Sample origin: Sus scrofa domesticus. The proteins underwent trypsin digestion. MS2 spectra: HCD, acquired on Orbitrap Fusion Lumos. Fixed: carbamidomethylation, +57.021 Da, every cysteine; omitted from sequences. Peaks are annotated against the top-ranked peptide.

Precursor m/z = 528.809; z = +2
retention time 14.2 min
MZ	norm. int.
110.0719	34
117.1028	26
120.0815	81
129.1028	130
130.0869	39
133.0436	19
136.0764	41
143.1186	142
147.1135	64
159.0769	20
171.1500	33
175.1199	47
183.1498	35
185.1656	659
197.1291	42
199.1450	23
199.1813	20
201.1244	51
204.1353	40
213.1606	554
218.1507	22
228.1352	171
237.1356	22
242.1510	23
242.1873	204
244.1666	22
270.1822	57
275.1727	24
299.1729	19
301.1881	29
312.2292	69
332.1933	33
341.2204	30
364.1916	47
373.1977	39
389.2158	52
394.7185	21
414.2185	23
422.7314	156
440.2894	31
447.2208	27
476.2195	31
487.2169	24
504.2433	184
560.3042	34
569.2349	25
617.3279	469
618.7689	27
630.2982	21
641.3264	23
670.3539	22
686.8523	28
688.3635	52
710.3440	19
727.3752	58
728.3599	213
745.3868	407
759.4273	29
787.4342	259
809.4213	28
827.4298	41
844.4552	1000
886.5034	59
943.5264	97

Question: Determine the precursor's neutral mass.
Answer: That works out to 1055.603 Da: (m/z − 1.00728) × 2.

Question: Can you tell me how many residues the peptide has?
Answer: Its length is 11 residues.

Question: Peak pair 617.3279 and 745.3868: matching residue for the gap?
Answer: The spacing comes out at 128.0589. That corresponds to glutamine (Q), residue mass 128.0586.

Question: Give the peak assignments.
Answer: y1 = 147.11, y2 = 204.14, y7 = 617.33, y8 = 745.39, y8^2 = 373.20, y9 = 844.46, y9^2 = 422.73, y10 = 943.53, b2 = 213.16, b3 = 312.23, b4 = 440.29, y1-H2O = 129.10, y1-NH3 = 130.09, y8-H2O = 727.38, y8-NH3 = 728.36, y8-H2O^2 = 364.19, y9-NH3 = 827.43, y9-NH3^2 = 414.22, a2 = 185.17, VV-CO internal = 171.15, VV internal = 199.15, VQ internal = 228.14

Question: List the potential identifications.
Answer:
1) LVVQSTAPGGK	0.98

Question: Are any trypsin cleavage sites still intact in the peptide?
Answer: No.

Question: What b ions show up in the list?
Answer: b2, b3 and b4.